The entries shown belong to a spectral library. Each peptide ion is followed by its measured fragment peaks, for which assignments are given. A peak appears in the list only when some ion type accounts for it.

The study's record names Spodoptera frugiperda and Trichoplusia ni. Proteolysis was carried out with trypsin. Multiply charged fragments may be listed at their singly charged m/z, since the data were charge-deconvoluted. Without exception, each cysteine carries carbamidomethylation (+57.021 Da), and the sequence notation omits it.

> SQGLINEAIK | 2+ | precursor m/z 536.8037
[129.102] 21 [y(1)-H2O]; [130.086] 31 [y(1)-NH3]; [147.113] 66 [y(1)]; [188.103] 24 [a(2)]; [198.088] 13 [b(2)-H2O];
[199.071] 43 [b(2)-NH3]; [216.098] 289 [b(2)]; [228.134] 11 [int IN]; [244.094] 32 [int NE]; [256.093] 38 [b(3)-NH3];
[260.197] 41 [y(2)]; [273.120] 162 [b(3)]; [315.130] 60 [int NEA]; [331.234] 74 [y(3)]; [358.209] 37 [a(4)];
[386.202] 25 [b(4)]; [460.276] 49 [y(4)]; [557.295] 11 [y(5)-NH3]; [574.321] 182 [y(5)]; [687.405] 321 [y(6)];
[800.490] 105 [y(7)]; [840.484] 11 [y(8)-NH3]; [857.510] 999 [y(8)]; [967.557] 51 [y(9)-H2O]; [968.542] 107 [y(9)-NH3]
Posterior probability: 0.99

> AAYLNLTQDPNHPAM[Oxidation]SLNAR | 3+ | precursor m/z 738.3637
[136.076] 999 [imm Y]; [143.081] 48 [b(2)]; [175.119] 74 [y(1)]; [228.135] 99 [int LN]; [306.145] 363 [b(3)];
[506.757] 84 [y(9)++]; [603.789] 80 [y(11)-NH3++]; [669.819] 82 [b(12)++]; [733.852] 60 [y(13)++]; [784.368] 410 [y(14)++];
[811.440] 555 [y(8)-CH4SO]; [1159.605] 253 [y(11)-CH4SO]; [1223.597] 731 [y(11)]; [1794.860] 339 [y(16)]
Posterior probability: 0.99